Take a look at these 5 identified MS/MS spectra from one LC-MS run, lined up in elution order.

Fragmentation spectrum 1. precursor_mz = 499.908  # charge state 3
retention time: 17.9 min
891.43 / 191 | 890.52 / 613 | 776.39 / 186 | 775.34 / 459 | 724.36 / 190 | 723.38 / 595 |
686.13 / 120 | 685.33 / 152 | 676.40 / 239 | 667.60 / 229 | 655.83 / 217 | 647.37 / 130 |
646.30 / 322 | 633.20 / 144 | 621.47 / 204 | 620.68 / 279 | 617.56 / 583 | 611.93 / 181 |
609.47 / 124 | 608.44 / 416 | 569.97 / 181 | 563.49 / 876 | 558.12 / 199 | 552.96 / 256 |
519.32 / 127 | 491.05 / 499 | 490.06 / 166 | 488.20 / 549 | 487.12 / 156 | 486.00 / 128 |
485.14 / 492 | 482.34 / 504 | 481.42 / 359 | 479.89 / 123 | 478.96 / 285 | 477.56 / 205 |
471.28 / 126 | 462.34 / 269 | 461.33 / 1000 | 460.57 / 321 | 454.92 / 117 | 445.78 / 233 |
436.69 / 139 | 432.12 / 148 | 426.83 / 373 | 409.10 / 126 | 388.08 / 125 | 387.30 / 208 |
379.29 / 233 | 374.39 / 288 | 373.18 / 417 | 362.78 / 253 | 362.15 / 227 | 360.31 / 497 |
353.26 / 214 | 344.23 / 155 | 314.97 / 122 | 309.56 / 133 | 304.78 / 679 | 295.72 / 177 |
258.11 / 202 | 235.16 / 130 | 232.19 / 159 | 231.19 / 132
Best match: TRN[Deamidated]SWEDFTGRK
Confidence in the match: 0.98
Molecular formula: C64H96N20O22; Species: Trypanosoma brucei
Identified fragments:
891.43 / 191 b7 13C | 890.52 / 613 b7 | 776.39 / 186 b6 13C | 775.34 / 459 b6 | 724.36 / 190 y6 13C | 723.38 / 595 y6 |
686.13 / 120 ? | 685.33 / 152 ? | 676.40 / 239 b11^2 | 667.60 / 229 ? | 655.83 / 217 ? | 647.37 / 130 b5 13C |
646.30 / 322 b5 | 633.20 / 144 ? | 621.47 / 204 ? | 620.68 / 279 ? | 617.56 / 583 ? | 611.93 / 181 ? |
609.47 / 124 y5 13C | 608.44 / 416 y5 | 569.97 / 181 b9^2 | 563.49 / 876 y9^2 | 558.12 / 199 ? | 552.96 / 256 ? |
519.32 / 127 b8^2 | 491.05 / 499 ? | 490.06 / 166 ? | 488.20 / 549 ? | 487.12 / 156 ? | 486.00 / 128 ? |
485.14 / 492 ? | 482.34 / 504 ? | 481.42 / 359 ? | 479.89 / 123 ? | 478.96 / 285 ? | 477.56 / 205 ? |
471.28 / 126 ? | 462.34 / 269 y4 13C | 461.33 / 1000 y4 | 460.57 / 321 ? | 454.92 / 117 ? | 445.78 / 233 b7^2 |
436.69 / 139 ? | 432.12 / 148 ? | 426.83 / 373 y7^2 | 409.10 / 126 ? | 388.08 / 125 ? | 387.30 / 208 ? |
379.29 / 233 ? | 374.39 / 288 ? | 373.18 / 417 b3 | 362.78 / 253 ? | 362.15 / 227 y6^2 | 360.31 / 497 y3 |
353.26 / 214 ? | 344.23 / 155 ? | 314.97 / 122 ? | 309.56 / 133 ? | 304.78 / 679 y5^2 | 295.72 / 177 ? |
258.11 / 202 b2 | 235.16 / 130 ? | 232.19 / 159 ? | 231.19 / 132 ?

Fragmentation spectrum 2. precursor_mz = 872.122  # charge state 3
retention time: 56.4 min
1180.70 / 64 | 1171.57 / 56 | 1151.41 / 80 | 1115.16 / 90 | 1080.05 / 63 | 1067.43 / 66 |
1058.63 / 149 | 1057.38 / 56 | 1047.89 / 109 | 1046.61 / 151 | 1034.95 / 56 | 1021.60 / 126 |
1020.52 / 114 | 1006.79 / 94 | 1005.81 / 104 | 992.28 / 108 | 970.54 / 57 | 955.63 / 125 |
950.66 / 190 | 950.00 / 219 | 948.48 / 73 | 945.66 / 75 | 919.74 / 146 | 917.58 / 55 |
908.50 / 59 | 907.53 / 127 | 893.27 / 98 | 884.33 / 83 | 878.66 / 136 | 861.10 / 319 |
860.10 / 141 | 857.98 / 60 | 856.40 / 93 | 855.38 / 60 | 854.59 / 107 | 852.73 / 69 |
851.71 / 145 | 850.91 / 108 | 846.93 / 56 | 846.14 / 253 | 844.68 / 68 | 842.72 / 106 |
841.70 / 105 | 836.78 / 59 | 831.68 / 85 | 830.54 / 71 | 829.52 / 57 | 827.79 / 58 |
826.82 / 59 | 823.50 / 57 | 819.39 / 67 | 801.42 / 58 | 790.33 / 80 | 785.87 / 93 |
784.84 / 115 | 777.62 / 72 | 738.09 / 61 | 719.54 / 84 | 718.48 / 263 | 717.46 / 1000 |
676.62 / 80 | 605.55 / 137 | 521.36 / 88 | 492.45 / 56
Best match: PVVPVIATTPSTQNYTDIPVTNMR
Confidence in the match: 0.90
Molecular formula: C115H188N30O37S; Species: Trypanosoma brucei
Identified fragments:
1180.70 / 64 ? | 1171.57 / 56 ? | 1151.41 / 80 ? | 1115.16 / 90 ? | 1080.05 / 63 ? | 1067.43 / 66 ? |
1058.63 / 149 ? | 1057.38 / 56 ? | 1047.89 / 109 b20^2 | 1046.61 / 151 y9 | 1034.95 / 56 ? | 1021.60 / 126 ? |
1020.52 / 114 ? | 1006.79 / 94 ? | 1005.81 / 104 y18^2 | 992.28 / 108 ? | 970.54 / 57 ? | 955.63 / 125 ? |
950.66 / 190 ? | 950.00 / 219 b18^2 | 948.48 / 73 ? | 945.66 / 75 y8 | 919.74 / 146 y16^2 | 917.58 / 55 ? |
908.50 / 59 ? | 907.53 / 127 ? | 893.27 / 98 b17^2 | 884.33 / 83 ? | 878.66 / 136 b9 | 861.10 / 319 ? |
860.10 / 141 ? | 857.98 / 60 ? | 856.40 / 93 ? | 855.38 / 60 ? | 854.59 / 107 ? | 852.73 / 69 ? |
851.71 / 145 ? | 850.91 / 108 ? | 846.93 / 56 ? | 846.14 / 253 ? | 844.68 / 68 ? | 842.72 / 106 ? |
841.70 / 105 ? | 836.78 / 59 ? | 831.68 / 85 ? | 830.54 / 71 y7 | 829.52 / 57 ? | 827.79 / 58 ? |
826.82 / 59 ? | 823.50 / 57 ? | 819.39 / 67 ? | 801.42 / 58 ? | 790.33 / 80 ? | 785.87 / 93 ? |
784.84 / 115 ? | 777.62 / 72 b8 | 738.09 / 61 ? | 719.54 / 84 ? | 718.48 / 263 y6 13C | 717.46 / 1000 y6 |
676.62 / 80 b7 | 605.55 / 137 b6 or y10^2 | 521.36 / 88 y4 | 492.45 / 56 b5

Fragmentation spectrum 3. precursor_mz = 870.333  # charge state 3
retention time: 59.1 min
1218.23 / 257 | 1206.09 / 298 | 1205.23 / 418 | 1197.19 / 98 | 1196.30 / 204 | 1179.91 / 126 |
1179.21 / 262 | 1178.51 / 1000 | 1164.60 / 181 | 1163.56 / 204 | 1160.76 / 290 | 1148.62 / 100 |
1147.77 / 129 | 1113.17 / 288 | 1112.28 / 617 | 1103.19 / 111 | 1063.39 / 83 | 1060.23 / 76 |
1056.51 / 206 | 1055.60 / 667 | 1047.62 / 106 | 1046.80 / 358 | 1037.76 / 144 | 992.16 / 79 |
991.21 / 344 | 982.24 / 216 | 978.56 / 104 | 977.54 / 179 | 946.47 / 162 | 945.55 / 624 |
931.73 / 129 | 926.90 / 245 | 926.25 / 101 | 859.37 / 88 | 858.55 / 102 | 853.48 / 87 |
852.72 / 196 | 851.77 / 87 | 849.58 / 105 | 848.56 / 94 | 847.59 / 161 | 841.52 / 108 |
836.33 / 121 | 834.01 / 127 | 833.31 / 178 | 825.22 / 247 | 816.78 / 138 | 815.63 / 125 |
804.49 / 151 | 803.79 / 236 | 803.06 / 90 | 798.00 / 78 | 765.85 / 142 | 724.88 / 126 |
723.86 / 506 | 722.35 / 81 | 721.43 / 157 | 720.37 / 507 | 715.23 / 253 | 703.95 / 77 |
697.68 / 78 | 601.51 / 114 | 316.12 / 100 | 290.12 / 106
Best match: AEDALEEADEYGDWGAEPGFEDR, carrying a calcium ion in place of two protons (+37.947 Da) at an undetermined site
Confidence in the match: 0.90
Species: Trypanosoma brucei
Identified fragments:
1218.23 / 257 b22^2 | 1206.09 / 298 ? | 1205.23 / 418 y21^2 | 1197.19 / 98 ? | 1196.30 / 204 ? | 1179.91 / 126 ? |
1179.21 / 262 ? | 1178.51 / 1000 ? | 1164.60 / 181 y10 13C | 1163.56 / 204 y10 | 1160.76 / 290 b21^2 | 1148.62 / 100 ? |
1147.77 / 129 y20^2 | 1113.17 / 288 ? | 1112.28 / 617 y19^2 | 1103.19 / 111 ? | 1063.39 / 83 ? | 1060.23 / 76 ? |
1056.51 / 206 ? | 1055.60 / 667 y18^2 | 1047.62 / 106 ? | 1046.80 / 358 ? | 1037.76 / 144 ? | 992.16 / 79 ? |
991.21 / 344 y17^2 | 982.24 / 216 ? | 978.56 / 104 y9 13C | 977.54 / 179 y9 | 946.47 / 162 ? | 945.55 / 624 b17^2 |
931.73 / 129 ? | 926.90 / 245 ? | 926.25 / 101 y16^2 or b9-H2O | 859.37 / 88 ? | 858.55 / 102 ? | 853.48 / 87 ? |
852.72 / 196 ? | 851.77 / 87 ? | 849.58 / 105 y7 | 848.56 / 94 ? | 847.59 / 161 ? | 841.52 / 108 ? |
836.33 / 121 b15-H2O^2 | 834.01 / 127 ? | 833.31 / 178 y14^2 | 825.22 / 247 ? | 816.78 / 138 b14^2 | 815.63 / 125 ? |
804.49 / 151 ? | 803.79 / 236 ? | 803.06 / 90 ? | 798.00 / 78 ? | 765.85 / 142 ? | 724.88 / 126 ? |
723.86 / 506 b13^2 | 722.35 / 81 ? | 721.43 / 157 y6 13C | 720.37 / 507 y6 | 715.23 / 253 ? | 703.95 / 77 ? |
697.68 / 78 ? | 601.51 / 114 ? | 316.12 / 100 b3 | 290.12 / 106 y2

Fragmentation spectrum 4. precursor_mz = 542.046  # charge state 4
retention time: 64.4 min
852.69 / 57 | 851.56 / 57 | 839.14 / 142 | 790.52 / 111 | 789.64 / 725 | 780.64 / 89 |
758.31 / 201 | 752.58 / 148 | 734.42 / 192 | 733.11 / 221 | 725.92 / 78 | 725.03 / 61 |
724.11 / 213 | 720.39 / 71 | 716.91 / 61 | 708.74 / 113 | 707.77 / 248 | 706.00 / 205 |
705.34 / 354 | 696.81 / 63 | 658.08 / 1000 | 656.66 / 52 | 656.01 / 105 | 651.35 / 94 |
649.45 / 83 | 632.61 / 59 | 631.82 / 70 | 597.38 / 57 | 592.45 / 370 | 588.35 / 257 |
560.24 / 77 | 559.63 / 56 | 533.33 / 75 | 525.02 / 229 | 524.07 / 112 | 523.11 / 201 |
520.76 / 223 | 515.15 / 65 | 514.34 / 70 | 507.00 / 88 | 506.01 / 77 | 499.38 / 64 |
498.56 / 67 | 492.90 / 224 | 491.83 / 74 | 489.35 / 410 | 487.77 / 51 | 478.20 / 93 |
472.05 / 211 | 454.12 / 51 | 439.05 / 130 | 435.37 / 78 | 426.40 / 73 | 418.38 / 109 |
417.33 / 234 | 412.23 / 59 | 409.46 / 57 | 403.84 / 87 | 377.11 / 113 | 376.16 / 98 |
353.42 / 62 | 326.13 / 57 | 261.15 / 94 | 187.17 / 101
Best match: DHN[Deamidated]GIITVMGKPLSLVLDNK
Confidence in the match: 0.90
Molecular formula: C95H161N25O30S; Species: Trypanosoma brucei
Identified fragments:
852.69 / 57 ? | 851.56 / 57 b8 | 839.14 / 142 b16^2 | 790.52 / 111 ? | 789.64 / 725 b15^2 | 780.64 / 89 b15-H2O^2 |
758.31 / 201 y14^2 | 752.58 / 148 b7 | 734.42 / 192 b7-H2O | 733.11 / 221 b14^2 | 725.92 / 78 ? | 725.03 / 61 ? |
724.11 / 213 b14-H2O^2 | 720.39 / 71 ? | 716.91 / 61 ? | 708.74 / 113 ? | 707.77 / 248 y13^2 | 706.00 / 205 ? |
705.34 / 354 ? | 696.81 / 63 ? | 658.08 / 1000 y12^2 | 656.66 / 52 ? | 656.01 / 105 ? | 651.35 / 94 b6 |
649.45 / 83 ? | 632.61 / 59 ? | 631.82 / 70 ? | 597.38 / 57 ? | 592.45 / 370 y11^2 | 588.35 / 257 y5 |
560.24 / 77 ? | 559.63 / 56 ? | 533.33 / 75 ? | 525.02 / 229 ? | 524.07 / 112 ? | 523.11 / 201 ? |
520.76 / 223 ? | 515.15 / 65 ? | 514.34 / 70 ? | 507.00 / 88 ? | 506.01 / 77 ? | 499.38 / 64 ? |
498.56 / 67 ? | 492.90 / 224 ? | 491.83 / 74 b9^2 | 489.35 / 410 y4 | 487.77 / 51 ? | 478.20 / 93 ? |
472.05 / 211 ? | 454.12 / 51 ? | 439.05 / 130 ? | 435.37 / 78 ? | 426.40 / 73 b8^2 | 418.38 / 109 ? |
417.33 / 234 ? | 412.23 / 59 ? | 409.46 / 57 ? | 403.84 / 87 ? | 377.11 / 113 ? | 376.16 / 98 y3 |
353.42 / 62 ? | 326.13 / 57 ? | 261.15 / 94 y2 | 187.17 / 101 ?

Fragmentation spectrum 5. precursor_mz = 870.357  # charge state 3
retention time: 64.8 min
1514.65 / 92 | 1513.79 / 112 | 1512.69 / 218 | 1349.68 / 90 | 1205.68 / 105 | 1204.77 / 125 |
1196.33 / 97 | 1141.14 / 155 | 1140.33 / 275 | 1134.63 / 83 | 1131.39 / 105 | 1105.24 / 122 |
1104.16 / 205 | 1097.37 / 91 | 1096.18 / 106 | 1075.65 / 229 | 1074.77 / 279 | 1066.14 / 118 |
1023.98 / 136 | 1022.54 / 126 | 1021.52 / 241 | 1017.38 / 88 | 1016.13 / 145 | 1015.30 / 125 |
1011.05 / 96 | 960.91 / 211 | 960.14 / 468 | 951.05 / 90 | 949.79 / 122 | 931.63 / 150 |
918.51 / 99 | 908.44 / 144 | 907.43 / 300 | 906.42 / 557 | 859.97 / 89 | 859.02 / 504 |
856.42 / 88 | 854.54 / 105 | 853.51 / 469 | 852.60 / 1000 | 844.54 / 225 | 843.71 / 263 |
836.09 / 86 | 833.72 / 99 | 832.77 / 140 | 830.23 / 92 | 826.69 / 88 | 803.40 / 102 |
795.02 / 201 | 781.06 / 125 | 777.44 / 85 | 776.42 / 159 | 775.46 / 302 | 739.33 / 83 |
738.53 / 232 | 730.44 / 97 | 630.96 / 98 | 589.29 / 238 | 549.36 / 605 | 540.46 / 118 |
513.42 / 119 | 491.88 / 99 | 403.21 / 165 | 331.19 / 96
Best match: NSEMTQGPVDYSQLDMWGEMPR + a potassium ion in place of a proton (+37.956 Da) (site open)
Confidence in the match: 0.90
Species: Trypanosoma brucei
Identified fragments:
1514.65 / 92 ? | 1513.79 / 112 y12 13C | 1512.69 / 218 y12 | 1349.68 / 90 y11 | 1205.68 / 105 ? | 1204.77 / 125 y20^2 |
1196.33 / 97 ? | 1141.14 / 155 ? | 1140.33 / 275 y19^2 | 1134.63 / 83 y9 | 1131.39 / 105 ? | 1105.24 / 122 ? |
1104.16 / 205 b19^2 | 1097.37 / 91 ? | 1096.18 / 106 ? | 1075.65 / 229 ? | 1074.77 / 279 y18^2 | 1066.14 / 118 ? |
1023.98 / 136 y17^2 | 1022.54 / 126 y8 13C | 1021.52 / 241 y8 | 1017.38 / 88 ? | 1016.13 / 145 ? | 1015.30 / 125 ? |
1011.05 / 96 b17^2 | 960.91 / 211 ? | 960.14 / 468 y16^2 | 951.05 / 90 y16-H2O^2 | 949.79 / 122 ? | 931.63 / 150 y15^2 |
918.51 / 99 ? | 908.44 / 144 ? | 907.43 / 300 y7 13C | 906.42 / 557 y7 | 859.97 / 89 ? | 859.02 / 504 ? |
856.42 / 88 ? | 854.54 / 105 ? | 853.51 / 469 ? | 852.60 / 1000 b15^2 | 844.54 / 225 ? | 843.71 / 263 ? |
836.09 / 86 ? | 833.72 / 99 ? | 832.77 / 140 ? | 830.23 / 92 ? | 826.69 / 88 ? | 803.40 / 102 ? |
795.02 / 201 b14^2 | 781.06 / 125 ? | 777.44 / 85 ? | 776.42 / 159 y6 13C | 775.46 / 302 y6 | 739.33 / 83 ? |
738.53 / 232 b13^2 | 730.44 / 97 ? | 630.96 / 98 b11^2 | 589.29 / 238 y5 | 549.36 / 605 b10^2 | 540.46 / 118 ? |
513.42 / 119 ? | 491.88 / 99 ? | 403.21 / 165 y3 | 331.19 / 96 b3

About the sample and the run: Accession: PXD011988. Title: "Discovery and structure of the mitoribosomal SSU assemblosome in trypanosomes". Sample source (organism): Trypanosoma brucei brucei TREU927. Sample details: strain: TREU927; material: affinity-purified mitoribosomal small subunit assembly intermediate. Proteins were cut into peptides with trypsin. Mass spectrometer: LTQ Orbitrap Elite. Fragment m/z values are accurate only to about 0.5.